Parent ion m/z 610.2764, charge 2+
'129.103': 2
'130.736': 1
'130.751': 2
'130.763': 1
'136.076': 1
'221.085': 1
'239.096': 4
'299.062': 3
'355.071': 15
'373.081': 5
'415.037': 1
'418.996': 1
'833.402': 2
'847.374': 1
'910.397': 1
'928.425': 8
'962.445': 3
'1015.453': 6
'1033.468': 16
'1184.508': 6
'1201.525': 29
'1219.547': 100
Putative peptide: QEENRRDSW, 0.90
PTMs: none
Theoretical neutral mass: 1218.5378 Da
Precursor mass error: +0.4 ppm
Bonds covered: 4 of 8
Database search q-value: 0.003
Source protein: Integrin alpha-4 (ITGA4, P13612)
Observed mass: 1218.538 Da
Residues whose order the peaks leave open: Q1-E2, N4-D7
Labelled peaks:
'129.103': 2 ?
'130.736': 1 ?
'130.751': 2 ?
'130.763': 1 ?
'136.076': 1 ?
'221.085': 1 ?
'239.096': 4 ?
'299.062': 3 ?
'355.071': 15 ?
'373.081': 5 ?
'415.037': 1 ?
'418.996': 1 ?
'833.402': 2 y6
'847.374': 1 ?
'910.397': 1 b7-18
'928.425': 8 b7
'962.445': 3 y7
'1015.453': 6 b8
'1033.468': 16 ?
'1184.508': 6 ?
'1201.525': 29 ?
'1219.547': 100 p

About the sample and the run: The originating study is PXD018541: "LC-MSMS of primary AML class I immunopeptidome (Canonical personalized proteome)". The analysed material came from Homo sapiens. Experimental condition: material: xenograft tumor from NSG mouse; clinical group: acute myeloid leukemia; extract: MHC class I peptides. Enzyme field: none; sample not digested. Data acquired on Q Exactive HF.